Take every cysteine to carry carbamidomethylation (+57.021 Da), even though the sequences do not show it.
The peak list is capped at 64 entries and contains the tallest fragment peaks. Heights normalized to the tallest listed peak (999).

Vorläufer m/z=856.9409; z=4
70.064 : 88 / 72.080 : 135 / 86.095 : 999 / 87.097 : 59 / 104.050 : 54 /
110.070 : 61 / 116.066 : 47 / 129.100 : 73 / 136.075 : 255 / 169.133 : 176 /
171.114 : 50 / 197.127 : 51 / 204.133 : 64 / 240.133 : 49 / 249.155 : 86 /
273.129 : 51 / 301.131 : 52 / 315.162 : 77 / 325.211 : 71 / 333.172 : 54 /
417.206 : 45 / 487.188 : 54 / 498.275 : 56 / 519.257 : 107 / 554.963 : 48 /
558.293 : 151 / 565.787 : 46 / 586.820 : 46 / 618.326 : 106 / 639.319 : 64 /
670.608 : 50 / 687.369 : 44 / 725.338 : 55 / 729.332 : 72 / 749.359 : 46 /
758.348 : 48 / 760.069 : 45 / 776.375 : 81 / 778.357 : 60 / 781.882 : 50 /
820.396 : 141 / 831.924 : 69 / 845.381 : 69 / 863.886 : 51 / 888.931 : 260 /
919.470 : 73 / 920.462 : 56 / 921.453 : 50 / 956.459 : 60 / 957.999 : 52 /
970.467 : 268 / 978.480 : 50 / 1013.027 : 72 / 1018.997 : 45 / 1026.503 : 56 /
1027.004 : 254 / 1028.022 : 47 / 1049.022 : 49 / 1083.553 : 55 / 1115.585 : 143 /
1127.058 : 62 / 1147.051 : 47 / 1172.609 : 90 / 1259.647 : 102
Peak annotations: 204.133 y2 +GK | 333.172 y3 +E | 519.257 y4 +W | 618.326 y5 +V | 749.359 y6 +M | 820.396 y7 +A | 919.470 y8 +V | 1115.585 y10 +PV | 558.293 y10²⁺ | 1172.609 y11 +G | 586.820 y11²⁺ | 1259.647 y12 +S | 301.131 b2 +HY | 487.188 b4 +AD | 758.348 b7 +LSA | 565.787 b10²⁺ +KPF | 639.319 b11²⁺ +F | 725.338 b13²⁺ +N[Deamidated]G | 781.882 b14²⁺ +L | 888.931 b16²⁺ +VD | 970.467 b17²⁺ +Y | 1027.004 b18²⁺ +I | 1083.553 b19²⁺ +I | 1127.058 b20²⁺ +S | 129.100 y1-H2O | 315.162 y3-H2O | 1147.051 b21-NH3²⁺ | 169.133 PV-CO internal | 171.114 GL internal | 197.127 PV internal | 498.275 PVVAM internal | 70.064 P immonium | 72.080 V immonium | 86.095 L/I immonium | 104.050 M immonium | 110.070 H immonium | 136.075 Y immonium
Proposed peptides:
#1 HYADLSAKPFFN[Deamidated]GLVDYIISGPVVAMVWEGK (highly likely)
Elemental formula: C162H238N36O44S | Matched intensity: 75% | Cleavages seen: 20 of 30 | Source protein: Nucleoside diphosphate kinase (L484_001634, W9SL33) | Measured neutral mass: 3423.734 Da | Residues whose order the peaks leave open: H1-Y2, A3-D4, L5-A7, K8-F10, N12-G13, V15-D16, P22-V23, G30-K31

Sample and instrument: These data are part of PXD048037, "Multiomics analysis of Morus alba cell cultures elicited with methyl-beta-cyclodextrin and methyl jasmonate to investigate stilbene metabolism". Sample source (organism): Morus alba. Sample conditions: material: suspension culture cells; extract: total protein, phenol extraction, tryptic digest; time: 72 h. The peptides come from proteins digested with trypsin. Peptides were fragmented with CID and the spectra were recorded on 6550 iFunnel Q-TOF LC/MS.